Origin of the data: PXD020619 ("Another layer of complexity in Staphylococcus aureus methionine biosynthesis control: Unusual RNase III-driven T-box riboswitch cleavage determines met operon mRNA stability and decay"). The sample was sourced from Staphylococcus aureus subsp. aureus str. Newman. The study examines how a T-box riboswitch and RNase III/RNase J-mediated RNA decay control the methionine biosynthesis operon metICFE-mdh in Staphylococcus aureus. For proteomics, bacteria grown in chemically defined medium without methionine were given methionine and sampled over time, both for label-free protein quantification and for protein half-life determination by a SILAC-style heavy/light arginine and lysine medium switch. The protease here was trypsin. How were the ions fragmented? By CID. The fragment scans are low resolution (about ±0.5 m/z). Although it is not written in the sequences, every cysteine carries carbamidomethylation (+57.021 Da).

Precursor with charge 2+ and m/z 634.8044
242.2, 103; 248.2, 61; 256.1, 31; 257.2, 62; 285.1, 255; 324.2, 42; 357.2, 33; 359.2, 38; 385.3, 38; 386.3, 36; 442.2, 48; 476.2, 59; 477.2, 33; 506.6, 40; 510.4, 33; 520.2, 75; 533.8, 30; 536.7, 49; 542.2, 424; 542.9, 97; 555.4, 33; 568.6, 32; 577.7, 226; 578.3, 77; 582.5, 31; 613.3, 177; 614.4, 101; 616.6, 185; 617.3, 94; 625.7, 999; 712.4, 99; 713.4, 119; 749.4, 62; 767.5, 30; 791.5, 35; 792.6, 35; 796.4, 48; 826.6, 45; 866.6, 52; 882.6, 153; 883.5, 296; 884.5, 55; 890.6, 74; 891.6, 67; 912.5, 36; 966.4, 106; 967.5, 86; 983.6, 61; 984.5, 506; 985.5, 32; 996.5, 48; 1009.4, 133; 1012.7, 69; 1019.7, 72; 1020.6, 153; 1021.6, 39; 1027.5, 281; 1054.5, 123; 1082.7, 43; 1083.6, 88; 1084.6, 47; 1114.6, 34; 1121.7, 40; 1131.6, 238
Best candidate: HFTSYIYDSK[+8.0142], probability 99%
Formula: C53[13C]6H81N11[15N]2O18
Theoretical neutral mass: 1267.5965 Da
Precursor error: -1.7 ppm
Share of listed intensity explained: 47%
Bonds covered: 7 of 9
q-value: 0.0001
Neutral mass: 1267.594 Da
Order not fixed by the main ion series: Y5-I6, S9-K10
Peaks accounted for: [(242.2, "y2+ +SK[+8.0142]"), (357.2, "y3+ +D"), (520.2, "y4+ +Y"), (796.4, "y6+ +YI"), (883.5, "y7+ +S"), (984.5, "y8+ +T"), (1131.6, "y9+ +F"), (285.1, "b2+ +HF"), (749.4, "b6+"), (912.5, "b7+ +Y"), (1027.5, "b8+ +D"), (966.4, "y8-H2O+"), (1009.4, "b8-H2O+"), (257.2, "a2+"), (625.7, "prec-H2O++"), (985.5, "y8+ M+1")]